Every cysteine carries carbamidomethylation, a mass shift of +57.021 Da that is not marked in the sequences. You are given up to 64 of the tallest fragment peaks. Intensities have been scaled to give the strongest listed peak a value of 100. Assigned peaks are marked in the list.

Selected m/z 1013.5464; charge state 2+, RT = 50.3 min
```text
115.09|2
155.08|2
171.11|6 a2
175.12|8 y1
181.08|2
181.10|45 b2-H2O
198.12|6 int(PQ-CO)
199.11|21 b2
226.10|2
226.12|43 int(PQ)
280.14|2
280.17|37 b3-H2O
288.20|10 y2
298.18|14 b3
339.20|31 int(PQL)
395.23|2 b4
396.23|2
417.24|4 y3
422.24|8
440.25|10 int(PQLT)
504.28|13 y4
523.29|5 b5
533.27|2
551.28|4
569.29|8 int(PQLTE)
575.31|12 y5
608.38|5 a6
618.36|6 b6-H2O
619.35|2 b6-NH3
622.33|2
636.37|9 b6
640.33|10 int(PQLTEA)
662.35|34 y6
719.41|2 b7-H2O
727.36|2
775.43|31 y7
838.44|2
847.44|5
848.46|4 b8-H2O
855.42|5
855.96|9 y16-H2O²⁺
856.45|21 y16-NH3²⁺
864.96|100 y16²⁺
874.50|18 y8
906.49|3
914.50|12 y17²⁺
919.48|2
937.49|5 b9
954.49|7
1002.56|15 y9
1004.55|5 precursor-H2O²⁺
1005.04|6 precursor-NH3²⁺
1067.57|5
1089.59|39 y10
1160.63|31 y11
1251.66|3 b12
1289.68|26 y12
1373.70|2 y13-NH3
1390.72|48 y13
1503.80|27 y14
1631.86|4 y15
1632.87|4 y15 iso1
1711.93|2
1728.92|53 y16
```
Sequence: PTVPQLTEASQVLSASEIR (almost certain, 99%)
Chemical formula: C87H148N24O31 | Calculated mass: 2025.0742 Da | Precursor error: +2.0 ppm | Cleavages seen: 17 of 18 | From protein: TLD domain-containing protein 2 (TLDC2, A0PJX2) | Taxon: Homo sapiens | Precursor neutral mass: 2025.078 Da

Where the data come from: The sample originates from Homo sapiens. For these spectra the fragmentation method was HCD.